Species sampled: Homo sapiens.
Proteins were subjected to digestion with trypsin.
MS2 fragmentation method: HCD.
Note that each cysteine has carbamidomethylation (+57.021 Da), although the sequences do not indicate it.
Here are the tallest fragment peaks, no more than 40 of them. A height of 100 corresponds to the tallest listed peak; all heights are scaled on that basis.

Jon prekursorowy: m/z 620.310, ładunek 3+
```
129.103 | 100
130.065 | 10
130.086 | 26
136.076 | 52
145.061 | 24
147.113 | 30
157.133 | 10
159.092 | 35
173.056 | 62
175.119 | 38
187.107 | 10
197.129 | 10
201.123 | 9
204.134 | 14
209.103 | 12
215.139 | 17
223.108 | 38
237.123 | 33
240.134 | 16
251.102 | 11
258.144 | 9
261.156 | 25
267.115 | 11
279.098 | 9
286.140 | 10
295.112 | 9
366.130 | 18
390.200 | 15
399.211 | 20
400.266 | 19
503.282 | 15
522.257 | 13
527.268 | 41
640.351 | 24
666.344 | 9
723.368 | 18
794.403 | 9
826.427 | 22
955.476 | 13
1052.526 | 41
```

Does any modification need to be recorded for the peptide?
Yes. Modification list: carbamylation on the N-terminus.

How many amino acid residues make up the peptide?
Residue count: 14.

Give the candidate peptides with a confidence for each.
[Carbamyl]-EITEKYPEWLQSHR (0.99)

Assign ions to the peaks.
imm. Y 136.076 | a1 145.061 | imm. W 159.092 | b1 173.056 | y1 175.119 | internal-IT-18 197.129 | internal-IT 215.139 | a2 258.144 | b2 286.140 | y3 399.211 | internal-TEKY 522.257 | y4 527.268 | y5 640.351 | y6 826.427 | y7 955.476 | y8 1052.526